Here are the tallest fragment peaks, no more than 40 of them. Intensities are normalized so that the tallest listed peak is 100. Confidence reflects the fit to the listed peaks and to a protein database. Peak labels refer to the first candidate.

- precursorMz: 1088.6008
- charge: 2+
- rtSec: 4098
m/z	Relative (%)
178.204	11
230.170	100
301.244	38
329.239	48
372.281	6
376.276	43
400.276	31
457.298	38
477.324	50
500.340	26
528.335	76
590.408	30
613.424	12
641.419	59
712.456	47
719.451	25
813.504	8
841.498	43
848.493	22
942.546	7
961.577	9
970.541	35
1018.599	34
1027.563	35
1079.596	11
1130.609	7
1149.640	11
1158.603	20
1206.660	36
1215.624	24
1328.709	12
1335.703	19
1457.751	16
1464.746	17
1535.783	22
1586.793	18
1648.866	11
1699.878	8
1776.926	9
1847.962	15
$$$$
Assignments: 376.276 [y1 +K(+229.16)] | 477.324 [y2 +T] | 590.408 [y3 +I] | 719.451 [y4 +E] | 848.493 [y5 +E] | 961.577 [y6 +L] | 1018.599 [y7 +G] | 1149.640 [y8 +M] | 1206.660 [y9 +G] | 1335.703 [y10 +E] | 1464.746 [y11 +E] | 1535.783 [y12 +A] | 1648.866 [y13 +L] | 1776.926 [y15 +GA] | 1847.962 [y16 +A] | 329.239 [b1 +(+229.16)-V] | 400.276 [b2 +A] | 457.298 [b3 +G] | 528.335 [b4 +A] | 641.419 [b5 +L] | 712.456 [b6 +A] | 841.498 [b7 +E] | 970.541 [b8 +E] | 1027.563 [b9 +G] | 1158.603 [b10 +M] | 1215.624 [b11 +G] | 1328.709 [b12 +L] | 1457.751 [b13 +E] | 1586.793 [b14 +E] | 1699.878 [b15 +I] | 301.244 [a1] | 372.281 [a2] | 500.340 [a4] | 613.424 [a5] | 813.504 [a7] | 942.546 [a8] | 1130.609 [a10] | 1079.596 [p-H2O++] | 230.170 [whole tag]
Candidate sequences: {"(+229.16)-VAGALAEEGMGLEEITK(+229.16)": "99%"}
Mods: a TMT 6/10/11-plex tag on the N-terminus and a TMT 6/10/11-plex tag on K17
Molecular formula: C89[13C]8H164N20[15N]2O31S
Theoretical neutral mass: 2175.1863 Da
Error: +0.4 ppm
Intensity explained: 99%
Backbone bonds with an ion: 16 of 16
From protein: Triokinase/FMN cyclase (Tkfc, Q8VC30)
Protein's organism: Mus musculus

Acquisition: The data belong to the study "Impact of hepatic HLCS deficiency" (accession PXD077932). The sample derives from Mus musculus. Sample conditions: run type: fraction series; material: liver; genotype: Hlcs floxed; time: 24 h fasted; tmt mix: eGFP-injected control and iCre-injected Hlcs liver knockout; fraction: 13. Digest: trypsin. Fragment spectra were generated by HCD and measured on Orbitrap Fusion Lumos.